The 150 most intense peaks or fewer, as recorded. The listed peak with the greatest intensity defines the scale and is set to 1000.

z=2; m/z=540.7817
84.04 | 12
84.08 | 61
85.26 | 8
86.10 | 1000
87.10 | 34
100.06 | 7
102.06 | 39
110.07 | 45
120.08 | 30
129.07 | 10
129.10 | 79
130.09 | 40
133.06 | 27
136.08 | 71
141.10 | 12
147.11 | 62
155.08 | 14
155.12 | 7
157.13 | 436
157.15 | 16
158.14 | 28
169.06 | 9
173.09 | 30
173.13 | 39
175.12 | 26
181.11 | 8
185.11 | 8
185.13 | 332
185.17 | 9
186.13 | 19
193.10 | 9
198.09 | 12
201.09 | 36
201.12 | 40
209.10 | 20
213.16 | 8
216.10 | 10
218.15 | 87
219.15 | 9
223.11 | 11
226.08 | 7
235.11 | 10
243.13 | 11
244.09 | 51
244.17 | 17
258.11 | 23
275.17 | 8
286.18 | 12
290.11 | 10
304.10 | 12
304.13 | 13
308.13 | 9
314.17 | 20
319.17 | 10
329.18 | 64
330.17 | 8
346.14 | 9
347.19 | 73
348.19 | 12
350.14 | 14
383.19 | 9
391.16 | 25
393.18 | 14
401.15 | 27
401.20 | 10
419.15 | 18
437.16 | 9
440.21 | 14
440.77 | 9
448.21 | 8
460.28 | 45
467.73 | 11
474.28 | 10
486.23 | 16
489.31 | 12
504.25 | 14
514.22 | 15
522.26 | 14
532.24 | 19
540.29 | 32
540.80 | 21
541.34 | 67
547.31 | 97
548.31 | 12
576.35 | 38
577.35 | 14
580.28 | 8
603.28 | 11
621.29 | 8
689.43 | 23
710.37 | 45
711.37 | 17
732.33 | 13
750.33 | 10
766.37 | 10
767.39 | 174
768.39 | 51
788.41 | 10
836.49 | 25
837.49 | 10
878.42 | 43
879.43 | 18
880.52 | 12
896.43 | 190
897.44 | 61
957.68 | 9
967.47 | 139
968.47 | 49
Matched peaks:
  84.04 imm(E-H2O)
  84.08 imm(K-NH3)
  86.10 imm(L/I)
  87.10 imm(L/I) 13C
  102.06 imm(E)
  129.10 y1-H2O
  130.09 y1-NH3
  136.08 imm(Y)
  147.11 y1
  157.13 a2
  158.14 a2 13C
  173.09 internal-AE-CO
  185.13 b2
  186.13 b2 13C
  201.09 internal-AE
  201.12 y2-NH3
  218.15 y2
  243.13 internal-IE
  258.11 internal-AEG
  286.18 a3
  290.11 internal-GYS-H2O
  308.13 internal-GYS
  314.17 b3
  329.18 y3-H2O
  330.17 y3-NH3
  347.19 y3
  348.19 y3 13C
  350.14 internal-EGY
  401.20 internal-SIEA
  437.16 internal-EGYS
  460.28 y4
  547.31 y5
  548.31 y5 13C
  603.28 b6-H2O
  621.29 b6
  710.37 y6
  711.37 y6 13C
  767.39 y7
  768.39 y7 13C
  878.42 y8-H2O
  879.43 y8-H2O 13C
  896.43 y8
  897.44 y8 13C
  967.47 y9
  968.47 y9 13C
Rank 1: IAEGYSIEAK (0.99)
Elemental formula: C48H77N11O17 | Precursor error: -1.0 ppm | Matched intensity: 78% | Backbone bonds with an ion: 9 of 9 | Measured neutral mass: 1079.549 Da | Stretches of unproven order: none

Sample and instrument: Sample source (organism): Maribacter sp. MAR_2009_72. Proteolysis: trypsin. Data were collected with HCD fragmentation on Q Exactive HF.